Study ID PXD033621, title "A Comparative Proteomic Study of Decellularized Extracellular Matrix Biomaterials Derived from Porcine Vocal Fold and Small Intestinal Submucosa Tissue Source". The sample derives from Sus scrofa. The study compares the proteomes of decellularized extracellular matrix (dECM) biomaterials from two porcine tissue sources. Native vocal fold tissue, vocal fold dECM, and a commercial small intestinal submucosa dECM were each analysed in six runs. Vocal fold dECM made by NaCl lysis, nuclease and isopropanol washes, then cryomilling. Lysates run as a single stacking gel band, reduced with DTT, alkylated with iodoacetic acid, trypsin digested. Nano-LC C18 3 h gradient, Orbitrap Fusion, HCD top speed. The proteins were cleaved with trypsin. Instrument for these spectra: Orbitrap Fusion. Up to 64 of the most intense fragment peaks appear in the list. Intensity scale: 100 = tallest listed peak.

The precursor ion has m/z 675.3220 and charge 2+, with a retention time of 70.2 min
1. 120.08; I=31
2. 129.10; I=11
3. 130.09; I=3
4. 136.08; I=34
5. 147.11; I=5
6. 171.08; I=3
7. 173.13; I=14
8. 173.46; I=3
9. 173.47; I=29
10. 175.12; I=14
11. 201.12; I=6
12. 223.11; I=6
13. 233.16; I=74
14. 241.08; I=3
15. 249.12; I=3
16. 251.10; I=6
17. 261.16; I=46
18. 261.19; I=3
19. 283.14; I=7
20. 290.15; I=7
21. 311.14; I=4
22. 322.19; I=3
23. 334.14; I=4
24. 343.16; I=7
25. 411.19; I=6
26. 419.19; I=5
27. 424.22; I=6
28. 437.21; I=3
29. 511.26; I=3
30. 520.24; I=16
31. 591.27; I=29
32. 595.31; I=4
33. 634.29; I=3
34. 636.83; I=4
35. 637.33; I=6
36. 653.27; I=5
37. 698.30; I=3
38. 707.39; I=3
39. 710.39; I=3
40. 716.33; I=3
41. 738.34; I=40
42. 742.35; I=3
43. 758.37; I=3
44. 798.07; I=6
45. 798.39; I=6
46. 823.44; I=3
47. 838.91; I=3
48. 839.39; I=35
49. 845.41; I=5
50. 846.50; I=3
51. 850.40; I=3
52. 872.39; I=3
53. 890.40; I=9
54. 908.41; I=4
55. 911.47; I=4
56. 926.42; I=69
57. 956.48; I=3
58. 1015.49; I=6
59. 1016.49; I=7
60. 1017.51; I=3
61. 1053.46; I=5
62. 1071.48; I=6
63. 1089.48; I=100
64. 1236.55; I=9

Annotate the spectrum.
120.08 immonium F, 136.08 immonium Y, 175.12 y1, 223.11 YS-CO internal, 233.16 a2, 249.12 TF internal, 251.10 YS internal, 261.16 b2, 283.14 FY-CO internal, 290.15 y2, 311.14 FY internal, 411.19 y7-H2O++, 419.19 y3, 424.22 b3, 511.26 b4, 520.24 y4, 591.27 y5, 738.34 y6, 839.39 y7, 908.41 y8-H2O, 926.42 y8, 1071.48 y9-H2O, 1089.48 y9, 1236.55 y10

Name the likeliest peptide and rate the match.
1. LFYSTFATEDR - almost certain, 99%

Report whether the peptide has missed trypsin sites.
No missed cleavages.